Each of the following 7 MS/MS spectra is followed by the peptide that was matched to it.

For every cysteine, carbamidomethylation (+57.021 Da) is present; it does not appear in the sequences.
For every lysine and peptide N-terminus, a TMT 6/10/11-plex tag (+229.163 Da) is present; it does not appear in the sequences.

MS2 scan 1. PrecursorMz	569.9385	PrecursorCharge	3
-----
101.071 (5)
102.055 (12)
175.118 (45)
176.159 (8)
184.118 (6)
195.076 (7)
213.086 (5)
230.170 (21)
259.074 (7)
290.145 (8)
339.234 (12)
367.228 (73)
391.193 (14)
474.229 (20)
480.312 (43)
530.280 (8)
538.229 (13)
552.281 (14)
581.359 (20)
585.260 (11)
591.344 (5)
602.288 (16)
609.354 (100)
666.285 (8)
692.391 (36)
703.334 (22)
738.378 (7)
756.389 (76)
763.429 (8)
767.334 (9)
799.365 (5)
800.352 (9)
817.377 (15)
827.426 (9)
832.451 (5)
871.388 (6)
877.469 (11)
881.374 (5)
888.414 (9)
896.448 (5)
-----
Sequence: HLEM(+15.99)ANTQM(+15.99)TDR (prob. 0.99)
Fragment matches:
609.354,b3
756.389,b4
367.228,b1
175.118,y1
480.312,b2
692.391,b4-CH4SO
703.334,y6-CH4SO
230.170,intact tag
474.229,y4-CH4SO
581.359,a3
602.288,y5-CH4SO
817.377,y7-CH4SO
391.193,y3
538.229,y4
102.055,Imm-E
339.234,a1
877.469,b6-CH4SO
767.334,y6
888.414,y8-CH4SO
827.426,b5
666.285,y5
290.145,y2
763.429,b5-CH4SO
738.378,b4-H2O
184.118,b1++
591.344,b3-H2O
881.374,y7
101.071,Imm-Q

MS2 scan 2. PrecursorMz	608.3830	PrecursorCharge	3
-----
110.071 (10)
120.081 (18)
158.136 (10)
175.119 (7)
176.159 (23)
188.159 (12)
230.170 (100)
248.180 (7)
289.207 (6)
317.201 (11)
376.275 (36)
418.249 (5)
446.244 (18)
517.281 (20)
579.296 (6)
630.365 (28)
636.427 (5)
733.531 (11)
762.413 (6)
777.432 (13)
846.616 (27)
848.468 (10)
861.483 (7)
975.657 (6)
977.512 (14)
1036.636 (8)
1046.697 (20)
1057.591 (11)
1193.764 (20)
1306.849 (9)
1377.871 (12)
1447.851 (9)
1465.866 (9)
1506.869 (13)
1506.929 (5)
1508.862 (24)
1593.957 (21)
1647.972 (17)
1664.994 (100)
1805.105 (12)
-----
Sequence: SEALFAELKK (prob. 0.99)
Fragment matches:
230.170,intact tag
376.275,y1
630.365,b4
846.616,y3
1046.697,y5
1193.764,y6
517.281,b3
120.081,Imm-F
446.244,b2
977.512,b7
777.432,b5
317.201,b1
733.531,y2
848.468,b6
1447.851,b9
1306.849,y7
289.207,a1
975.657,y4
418.249,a2
1506.929,y9

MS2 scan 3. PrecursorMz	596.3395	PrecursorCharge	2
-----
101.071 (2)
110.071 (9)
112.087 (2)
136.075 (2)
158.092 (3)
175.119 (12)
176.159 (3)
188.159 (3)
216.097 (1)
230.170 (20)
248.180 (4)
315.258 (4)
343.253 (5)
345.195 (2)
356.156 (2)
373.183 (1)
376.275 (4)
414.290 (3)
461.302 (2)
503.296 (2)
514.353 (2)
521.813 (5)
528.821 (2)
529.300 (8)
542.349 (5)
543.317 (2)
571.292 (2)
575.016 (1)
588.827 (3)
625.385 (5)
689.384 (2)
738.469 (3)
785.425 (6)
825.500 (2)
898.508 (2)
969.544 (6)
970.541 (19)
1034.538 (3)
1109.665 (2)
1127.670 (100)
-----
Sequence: LAQM(+15.99)LSQR (prob. 0.90)
Fragment matches:
230.170,intact tag
175.119,y1
785.425,y7-CH4SO
625.385,b4-CH4SO
542.349,b3
343.253,b1
315.258,a1
738.469,b5-CH4SO
414.290,b2
158.092,y1-NH3
514.353,a3
825.500,b6-CH4SO
112.087,Imm-R-NH3
689.384,b4
503.296,y4
101.071,Imm-Q
373.183,y3-NH3

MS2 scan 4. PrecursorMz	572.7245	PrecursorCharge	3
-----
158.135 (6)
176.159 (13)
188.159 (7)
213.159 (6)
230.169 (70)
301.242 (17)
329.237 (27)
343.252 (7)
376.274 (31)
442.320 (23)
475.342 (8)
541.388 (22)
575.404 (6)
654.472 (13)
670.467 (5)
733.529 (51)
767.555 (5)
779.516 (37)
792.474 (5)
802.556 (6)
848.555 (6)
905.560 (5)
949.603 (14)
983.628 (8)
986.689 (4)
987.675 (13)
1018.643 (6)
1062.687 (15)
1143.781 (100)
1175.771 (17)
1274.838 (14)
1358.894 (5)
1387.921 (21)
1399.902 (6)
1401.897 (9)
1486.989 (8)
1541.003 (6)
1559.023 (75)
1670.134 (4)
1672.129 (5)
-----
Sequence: VLVIITDKK (prob. 0.99)
Fragment matches:
230.169,intact tag
733.529,y2
376.274,y1
329.237,b1
442.320,b2
541.388,b3
1387.921,y8
301.242,a1
1175.771,y6
1062.687,y5
1274.838,y7
949.603,y4
654.472,b4
983.628,b7
213.159,int. LV
848.555,y3
767.555,b5

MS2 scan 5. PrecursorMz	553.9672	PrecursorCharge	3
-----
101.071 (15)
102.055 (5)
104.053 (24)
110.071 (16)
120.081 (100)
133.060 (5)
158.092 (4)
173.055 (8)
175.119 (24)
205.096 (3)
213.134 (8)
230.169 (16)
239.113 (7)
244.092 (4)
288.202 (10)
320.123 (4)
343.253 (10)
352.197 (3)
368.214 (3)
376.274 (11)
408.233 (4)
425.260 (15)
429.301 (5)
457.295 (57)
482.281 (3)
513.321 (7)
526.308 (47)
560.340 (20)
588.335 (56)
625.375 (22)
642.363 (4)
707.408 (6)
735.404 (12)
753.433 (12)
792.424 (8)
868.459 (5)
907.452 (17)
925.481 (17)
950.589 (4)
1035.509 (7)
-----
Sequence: LNMFGDQVTHLR (prob. 0.99)
Fragment matches:
120.081,Imm-F
457.295,b2
588.335,b3
526.308,y4
104.053,Imm-M
175.119,y1
625.375,y5
560.340,a3
907.452,b6
925.481,y8
110.071,Imm-H
230.169,intact tag
101.071,Imm-Q
425.260,y3
753.433,y6
735.404,b4
343.253,b1
288.202,y2
213.134,y3++
173.055,int. GD
792.424,b5
239.113,int. TH
1035.509,b7
707.408,a4
868.459,y7
429.301,a2
320.123,int. FGD
408.233,y3-NH3
244.092,int. DQ
158.092,y1-NH3
368.214,y6-H2O++
205.096,int. FG
352.197,int. THL

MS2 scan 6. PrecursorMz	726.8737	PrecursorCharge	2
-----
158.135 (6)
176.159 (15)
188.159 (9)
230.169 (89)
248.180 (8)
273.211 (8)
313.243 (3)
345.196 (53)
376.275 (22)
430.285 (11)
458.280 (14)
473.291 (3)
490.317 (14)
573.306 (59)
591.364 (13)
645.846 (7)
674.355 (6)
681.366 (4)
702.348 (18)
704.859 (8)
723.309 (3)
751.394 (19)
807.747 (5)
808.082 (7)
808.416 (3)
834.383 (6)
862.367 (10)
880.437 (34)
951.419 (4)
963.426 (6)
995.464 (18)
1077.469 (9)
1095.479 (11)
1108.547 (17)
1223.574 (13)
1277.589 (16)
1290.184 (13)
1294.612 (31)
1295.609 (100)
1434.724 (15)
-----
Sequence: DIDECTNK (prob. 0.99)
Fragment matches:
230.169,intact tag
573.306,b3
345.196,b1
880.437,y5
376.275,y1
751.394,y4
995.464,y6
702.348,b4
1108.547,y7
458.280,b2
490.317,y2
591.364,y3
430.285,a2
1077.469,b7
963.426,b6
674.355,a4
473.291,y2-NH3

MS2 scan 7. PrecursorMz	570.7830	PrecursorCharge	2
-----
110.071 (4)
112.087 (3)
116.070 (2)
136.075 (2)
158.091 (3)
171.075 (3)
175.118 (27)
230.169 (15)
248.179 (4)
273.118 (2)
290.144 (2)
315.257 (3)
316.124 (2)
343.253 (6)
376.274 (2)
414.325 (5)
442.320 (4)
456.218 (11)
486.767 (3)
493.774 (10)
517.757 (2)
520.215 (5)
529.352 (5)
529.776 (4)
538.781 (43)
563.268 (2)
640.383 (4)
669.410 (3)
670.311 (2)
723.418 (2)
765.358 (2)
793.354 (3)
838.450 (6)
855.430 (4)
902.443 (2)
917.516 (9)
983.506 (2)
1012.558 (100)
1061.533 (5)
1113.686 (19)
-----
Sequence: LVDM(+15.99)M(+15.99)DR (prob. 0.98)
Fragment matches:
538.781,precursor-CH4SO++
175.118,y1
230.169,intact tag
343.253,b1
529.352,a3
414.325,a2
520.215,y4-CH4SO
640.383,b4-CH4SO
442.320,b2
158.091,y1-NH3
315.257,a1
112.087,Imm-R-NH3
902.443,b6-CH4SO
290.144,y2
273.118,y2-NH3

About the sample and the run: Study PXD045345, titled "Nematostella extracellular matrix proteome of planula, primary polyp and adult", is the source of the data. Species sampled: Nematostella vectensis. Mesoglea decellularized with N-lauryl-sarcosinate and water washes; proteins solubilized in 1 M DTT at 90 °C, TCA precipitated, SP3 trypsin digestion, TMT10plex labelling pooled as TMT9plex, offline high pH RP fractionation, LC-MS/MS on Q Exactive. Digestion enzyme: trypsin. Instrument: Q Exactive.